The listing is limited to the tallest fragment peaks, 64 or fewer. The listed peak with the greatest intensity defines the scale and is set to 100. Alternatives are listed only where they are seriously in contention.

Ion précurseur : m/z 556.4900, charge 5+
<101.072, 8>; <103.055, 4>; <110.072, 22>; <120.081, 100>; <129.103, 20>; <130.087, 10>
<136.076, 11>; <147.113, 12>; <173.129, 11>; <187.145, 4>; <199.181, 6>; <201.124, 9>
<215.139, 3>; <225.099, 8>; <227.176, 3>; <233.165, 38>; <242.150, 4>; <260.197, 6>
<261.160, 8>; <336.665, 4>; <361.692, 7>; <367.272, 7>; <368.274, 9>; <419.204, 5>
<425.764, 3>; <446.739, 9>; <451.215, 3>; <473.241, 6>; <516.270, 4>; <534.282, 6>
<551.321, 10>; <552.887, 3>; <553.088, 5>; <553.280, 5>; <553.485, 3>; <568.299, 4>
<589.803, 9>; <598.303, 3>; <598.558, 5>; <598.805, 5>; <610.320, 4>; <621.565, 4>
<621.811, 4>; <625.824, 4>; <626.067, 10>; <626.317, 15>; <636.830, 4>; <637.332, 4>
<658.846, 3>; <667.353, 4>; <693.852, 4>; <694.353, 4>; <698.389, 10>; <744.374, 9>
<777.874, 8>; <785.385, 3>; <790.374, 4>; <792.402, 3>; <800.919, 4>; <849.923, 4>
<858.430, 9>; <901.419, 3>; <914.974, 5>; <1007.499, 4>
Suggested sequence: FLQHSHSLLDITNHKDGHFYQLK
P(correct): 99%
Formula: C127H188N36O35; Calculated mass: 2777.4038 Da; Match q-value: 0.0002; Source protein: Osmiophilic body protein G377 (PF3D7_1250100, Q8I4T3); Location: 2554-2576; Observed mass: 2777.414 Da; Residues whose order the peaks leave open: F1-L2, Q3-S7, G17-H18, Y20-Q21
Peak annotations: 147.113 y1, 260.197 y2, 551.321 y4, 698.389 y5, 446.739 y7++, 1007.499 y8, 568.299 y9++, 636.830 y10++, 693.852 y11++, 744.374 y12++, 800.919 y13++, 534.282 y13+++, 858.430 y14++, 914.974 y15++, 610.320 y15+++, 261.160 b2, 419.204 b7++, 589.803 b10++, 694.353 b18+++, 129.103 y1-H2O, 130.087 y1-NH3, 792.402 y13-NH3++, 849.923 y14-NH3++, 233.165 a2, 552.887 precursor-H2O^5, 553.088 precursor-NH3^5, 173.129 int SL-CO, 187.145 int IT-CO, 199.181 int LL-CO, 201.124 int SL, 215.139 int IT, 225.099 int HS, 227.176 int LL, 242.150 int LQ, 101.072 Q immonium, 110.072 H immonium, 120.081 F immonium, 136.076 Y immonium, 637.332 y10++ M+1

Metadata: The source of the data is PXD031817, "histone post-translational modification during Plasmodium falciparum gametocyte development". The sample was prepared from Plasmodium falciparum 3D7. The sample: strain: 3D7; material: gametocytes; extract: acid-extracted histones, in-gel digest. The peptides result from digestion with trypsin. For these measurements the instrument was Q Exactive Plus.